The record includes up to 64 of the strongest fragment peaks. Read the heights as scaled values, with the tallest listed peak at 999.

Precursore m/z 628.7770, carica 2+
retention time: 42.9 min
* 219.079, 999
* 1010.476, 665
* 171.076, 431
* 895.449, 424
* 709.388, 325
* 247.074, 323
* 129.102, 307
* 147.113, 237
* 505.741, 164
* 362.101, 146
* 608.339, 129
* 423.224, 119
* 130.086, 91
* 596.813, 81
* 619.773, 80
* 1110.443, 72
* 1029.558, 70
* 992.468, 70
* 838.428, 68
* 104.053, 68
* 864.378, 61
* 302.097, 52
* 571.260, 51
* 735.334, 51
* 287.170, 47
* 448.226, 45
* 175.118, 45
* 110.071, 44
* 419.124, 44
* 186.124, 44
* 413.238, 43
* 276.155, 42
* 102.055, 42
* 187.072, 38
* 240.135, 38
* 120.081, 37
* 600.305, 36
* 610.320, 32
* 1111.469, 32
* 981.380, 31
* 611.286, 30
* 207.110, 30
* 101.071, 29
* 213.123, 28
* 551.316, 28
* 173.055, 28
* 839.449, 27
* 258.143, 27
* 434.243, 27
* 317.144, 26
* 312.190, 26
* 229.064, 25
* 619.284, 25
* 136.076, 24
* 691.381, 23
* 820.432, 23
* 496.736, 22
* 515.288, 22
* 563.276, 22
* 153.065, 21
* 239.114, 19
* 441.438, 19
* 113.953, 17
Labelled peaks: 219.079 -> a2; 1010.476 -> y9; 895.449 -> y8; 709.388 -> y6; 247.074 -> b2; 129.102 -> y1-H2O; 147.113 -> y1; 505.741 -> y9^2+; 362.101 -> b3; 608.339 -> y5; 423.224 -> y3; 130.086 -> y1-NH3; 619.773 -> p-H2O^2+; 1110.443 -> b10; 992.468 -> y9-H2O; 838.428 -> y7; 104.053 -> Imm-M; 302.097 -> internal-DGE; 571.260 -> y10^2+; 287.170 -> internal-TGK; 448.226 -> y8^2+; 419.124 -> b4; 186.124 -> internal-GK; 276.155 -> y2; 102.055 -> Imm-E; 187.072 -> internal-GE; 120.081 -> Imm-F; 551.316 -> y4; 173.055 -> internal-DG; 258.143 -> y2-H2O; 229.064 -> b2-H2O; 691.381 -> y6-H2O; 496.736 -> y9-H2O^2+
Top hit: DMDGETGKFEK
ID confidence: high
Alternative assignments: none found
Mods: none; Molecular formula: C52H81N13O21S; Calculated mass: 1255.5391 Da; Intensity explained: 78%; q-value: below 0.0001; Residues the ladder does not order: none

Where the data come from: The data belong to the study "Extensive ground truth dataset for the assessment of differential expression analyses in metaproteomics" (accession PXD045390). The peptides come from proteins digested with trypsin. The instrument was Orbitrap Exploris 480, and the fragmentation method was HCD.